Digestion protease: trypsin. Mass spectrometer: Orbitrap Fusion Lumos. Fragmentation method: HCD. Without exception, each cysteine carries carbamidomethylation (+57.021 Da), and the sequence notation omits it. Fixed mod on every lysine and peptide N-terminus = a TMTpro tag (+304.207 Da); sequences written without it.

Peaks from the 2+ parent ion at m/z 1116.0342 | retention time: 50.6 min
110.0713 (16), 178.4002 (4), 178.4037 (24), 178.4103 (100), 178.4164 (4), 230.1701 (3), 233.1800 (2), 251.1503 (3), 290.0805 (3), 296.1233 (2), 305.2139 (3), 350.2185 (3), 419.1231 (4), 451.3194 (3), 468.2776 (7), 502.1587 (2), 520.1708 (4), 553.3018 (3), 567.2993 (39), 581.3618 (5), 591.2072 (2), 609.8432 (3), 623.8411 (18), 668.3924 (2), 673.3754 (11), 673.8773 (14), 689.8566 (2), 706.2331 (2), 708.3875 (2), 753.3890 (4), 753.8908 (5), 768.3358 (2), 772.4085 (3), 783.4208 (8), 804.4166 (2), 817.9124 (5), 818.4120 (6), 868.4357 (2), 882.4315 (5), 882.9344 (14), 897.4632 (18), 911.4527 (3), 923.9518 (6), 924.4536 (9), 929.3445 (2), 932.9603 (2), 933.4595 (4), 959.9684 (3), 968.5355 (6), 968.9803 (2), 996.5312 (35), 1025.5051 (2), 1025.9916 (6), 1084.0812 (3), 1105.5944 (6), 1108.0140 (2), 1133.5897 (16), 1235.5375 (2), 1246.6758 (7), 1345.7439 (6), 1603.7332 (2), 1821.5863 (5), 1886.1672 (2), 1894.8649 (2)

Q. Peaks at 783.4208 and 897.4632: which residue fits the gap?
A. Gap: 114.0424 | Match: asparagine (N) | Residue mass: 114.0429

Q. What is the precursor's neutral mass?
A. 2230.054 Da; that is (m/z − 1.00728) times 2.

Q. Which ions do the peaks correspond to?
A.
| m/z | ion |
|---|---|
| 296.1233 | y2 +NY |
| 1235.5375 | y10 |
| 468.2776 | b1 +Y |
| 581.3618 | b2 +L |
| 668.3924 | b3 +S |
| 783.4208 | b4 +D |
| 897.4632 | b5 +N |
| 996.5312 | b6 +V |
| 1133.5897 | b7 +H |
| 1246.6758 | b8 +L |
| 623.8411 | b8^2 |
| 1345.7439 | b9 +V |
| 673.3754 | b9^2 |
| 753.3890 | b10^2 +C |
| 817.9124 | b11^2 +E |
| 882.4315 | b12^2 +E |
| 932.9603 | b13^2 +T |
| 1025.5051 | b15^2 +AN |
| 923.9518 | b13-H2O^2 |
| 959.9684 | b14-NH3^2 |
| 968.5355 | a6 |
| 1105.5944 | a7 |
| 350.2185 | int VHL |
| 419.1231 | int CEE |
| 520.1708 | int CEET |
| 110.0713 | imm(H) |
| 305.2139 | cleaved tag |
| 673.8773 | b9^2 M+1 |
| 753.8908 | b10^2 M+1 |
| 818.4120 | b11^2 M+1 |
| 924.4536 | b13-H2O^2 M+1 |
| 933.4595 | b13^2 M+1 |

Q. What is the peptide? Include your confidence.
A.
1. YLSDNVHLVCEETANY	very strong, 99%

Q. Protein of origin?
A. Hsp90 co-chaperone Cdc37 (CDC37, Q16543), residues 174 to 189.

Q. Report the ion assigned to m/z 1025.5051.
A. The peak at m/z 1025.5051 is b15^2: the first 15 residues (YLSDNVHLVCEETAN), charge 2+.